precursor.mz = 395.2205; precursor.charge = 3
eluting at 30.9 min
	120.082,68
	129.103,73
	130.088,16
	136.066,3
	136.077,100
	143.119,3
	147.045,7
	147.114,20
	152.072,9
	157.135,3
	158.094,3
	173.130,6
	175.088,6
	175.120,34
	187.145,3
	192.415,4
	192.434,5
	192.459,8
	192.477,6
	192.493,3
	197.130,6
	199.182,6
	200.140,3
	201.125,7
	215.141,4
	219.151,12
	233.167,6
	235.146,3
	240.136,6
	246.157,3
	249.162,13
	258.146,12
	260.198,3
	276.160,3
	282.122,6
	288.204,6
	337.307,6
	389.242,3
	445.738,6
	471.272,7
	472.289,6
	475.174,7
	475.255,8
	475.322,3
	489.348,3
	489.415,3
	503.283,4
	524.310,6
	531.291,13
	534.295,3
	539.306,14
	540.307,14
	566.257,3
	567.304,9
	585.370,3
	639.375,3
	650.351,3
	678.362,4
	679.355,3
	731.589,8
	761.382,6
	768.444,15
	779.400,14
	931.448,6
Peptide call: YLKEFNLEK - firm
Modifications: none
Elemental formula: C56H86N12O16
Error: +9.4 ppm
Explained intensity: 52%
Bonds covered: 6 of 8
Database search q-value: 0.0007
Protein match: DNA mismatch repair protein Msh3 (MSH3, P20585)
Residues: 509-517
Organism: Homo sapiens
Neutral mass: 1182.640 Da
Assigned peaks: 120.082: F immonium; 129.103: y1-H2O; 130.088: y1-NH3; 136.077: Y immonium; 147.114: y1; 249.162: a2; 258.146: y2-H2O; 276.160: y2; 389.242: y3; 445.738: b7-H2O++; 503.283: y4; 534.295: b4; 650.351: y5; 761.382: y6-H2O; 779.400: y6

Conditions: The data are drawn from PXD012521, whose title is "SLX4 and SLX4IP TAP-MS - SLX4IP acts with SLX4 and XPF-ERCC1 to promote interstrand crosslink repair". Material from Homo sapiens was analysed. Digestion of the proteins employed trypsin. The peptide ions were fragmented by HCD; the mass spectrometer was Q Exactive.